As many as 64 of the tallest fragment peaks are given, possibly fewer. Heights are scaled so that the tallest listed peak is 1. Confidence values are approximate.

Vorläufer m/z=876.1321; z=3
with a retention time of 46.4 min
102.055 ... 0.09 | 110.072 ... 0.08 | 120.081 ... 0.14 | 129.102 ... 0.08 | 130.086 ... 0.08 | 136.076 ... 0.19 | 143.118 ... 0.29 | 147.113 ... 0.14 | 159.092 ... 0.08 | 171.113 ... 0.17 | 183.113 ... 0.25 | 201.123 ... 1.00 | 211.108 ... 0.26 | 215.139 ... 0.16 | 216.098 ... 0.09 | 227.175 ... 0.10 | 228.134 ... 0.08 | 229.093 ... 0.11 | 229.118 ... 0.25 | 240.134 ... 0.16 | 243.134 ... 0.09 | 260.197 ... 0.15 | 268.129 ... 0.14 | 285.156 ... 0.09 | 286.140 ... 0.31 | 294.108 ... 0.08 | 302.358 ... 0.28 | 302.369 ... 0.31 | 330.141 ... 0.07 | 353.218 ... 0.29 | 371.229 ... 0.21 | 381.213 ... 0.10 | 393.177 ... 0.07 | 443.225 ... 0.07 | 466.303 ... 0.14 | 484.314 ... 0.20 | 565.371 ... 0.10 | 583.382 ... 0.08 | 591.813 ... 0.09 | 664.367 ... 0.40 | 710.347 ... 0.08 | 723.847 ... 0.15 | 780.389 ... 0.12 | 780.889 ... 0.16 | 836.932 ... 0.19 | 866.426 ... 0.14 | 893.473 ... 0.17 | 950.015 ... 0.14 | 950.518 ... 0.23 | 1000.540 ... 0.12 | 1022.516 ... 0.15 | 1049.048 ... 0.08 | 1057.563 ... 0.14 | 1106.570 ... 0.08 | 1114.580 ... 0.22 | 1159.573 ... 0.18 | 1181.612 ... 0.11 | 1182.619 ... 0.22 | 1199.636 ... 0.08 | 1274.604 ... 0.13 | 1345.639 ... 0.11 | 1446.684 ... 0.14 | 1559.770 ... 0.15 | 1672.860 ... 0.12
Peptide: EVGLNNTLIILTADHGVSDGPSYLK
Certainty: 99%
Other possibilities: nothing close
Formula: C116H188N30O39; Calculated monoisotopic mass: 2625.3650 Da; Bond coverage: 18 of 24; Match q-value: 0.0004; Observed mass: 2625.374 Da
Matched peaks: a1 102.06; immonium H 110.07; y1-18 129.10; y1-17 130.09; immonium Y 136.08; internal GL-28 143.12; y1 147.11; internal GL 171.11; a2 201.12; b2-18 211.11; internal TL 215.14; internal NT 216.10; internal LI 227.18; internal LN 228.13; internal NN 229.09; b2 229.12; y2 260.20; b3-18 268.13; internal GLN 285.16; b3 286.14; internal NNT 330.14; b4-18 381.21; internal LNNT 443.23; y6 664.37; b7-18 710.35; y14(2+) 723.85; y15(2+) 780.39; y15(2+) isotope 780.89; y16(2+) 836.93; y8 866.43; y17(2+) 893.47; y18(2+) 950.02; y18(2+) isotope 950.52; y19(2+) 1000.54; y10 1022.52; y20-17(2+) 1049.05; y20(2+) 1057.56; y21(2+) 1114.58; y11 1159.57; y23(2+) 1199.64; y12 1274.60; y13 1345.64; y14 1446.68; y15 1559.77; y16 1672.86

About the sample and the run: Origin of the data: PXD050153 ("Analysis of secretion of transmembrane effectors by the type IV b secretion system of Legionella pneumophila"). Organism of origin: Legionella pneumophila. Protease for the digest: trypsin. MS2 spectra: HCD, acquired on Q Exactive.